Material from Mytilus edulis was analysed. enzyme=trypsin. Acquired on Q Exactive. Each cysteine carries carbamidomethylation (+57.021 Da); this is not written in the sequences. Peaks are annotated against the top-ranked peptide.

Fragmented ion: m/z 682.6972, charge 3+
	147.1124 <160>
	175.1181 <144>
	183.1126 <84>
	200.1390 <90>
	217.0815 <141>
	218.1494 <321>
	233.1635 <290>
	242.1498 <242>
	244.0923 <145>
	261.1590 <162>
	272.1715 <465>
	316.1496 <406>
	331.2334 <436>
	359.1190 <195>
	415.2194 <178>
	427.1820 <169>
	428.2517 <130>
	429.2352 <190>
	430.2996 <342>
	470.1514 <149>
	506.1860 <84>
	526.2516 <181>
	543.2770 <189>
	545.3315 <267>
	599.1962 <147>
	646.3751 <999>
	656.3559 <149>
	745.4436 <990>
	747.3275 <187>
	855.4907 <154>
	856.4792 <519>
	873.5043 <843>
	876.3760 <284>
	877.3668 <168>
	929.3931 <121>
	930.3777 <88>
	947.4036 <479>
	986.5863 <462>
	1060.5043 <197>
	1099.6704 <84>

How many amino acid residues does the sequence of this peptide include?
It has 18 residues.

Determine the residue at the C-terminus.
Lysine, i.e. K.

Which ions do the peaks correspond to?
y1 +K 147.11; y2 +A 218.15; y3 +L 331.23; y4 +V 430.30; y5 +D 545.33; y6 +T 646.38; y7 +V 745.44; y8 +Q 873.50; y9 +L 986.59; y10 +L 1099.67; b2 +LF 261.16; b6 747.33; b7 +E 876.38; b8 +A 947.40; y2-H2O 200.14; y8-H2O 855.49; y8-NH3 856.48; y8-H2O 2+ 428.25; b8-H2O 929.39; b8-NH3 930.38; a2 233.16; internal TD 217.08; internal LQ 242.15; internal QD 244.09; internal VTD 316.15; internal QDD 359.12; internal VTDV 415.22; internal TDVL 429.24; internal FQDD 506.19

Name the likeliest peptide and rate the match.
LFQDDQEALLQVTDVLAK [confident]

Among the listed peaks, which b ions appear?
b2, b6, b7 and b8.

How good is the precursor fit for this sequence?
Theoretical m/z 682.6966; mass error +0.8 ppm.

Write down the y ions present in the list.
y1, y2, y3, y4, y5, y6, y7, y8, y9 and y10.

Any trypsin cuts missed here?
No, none.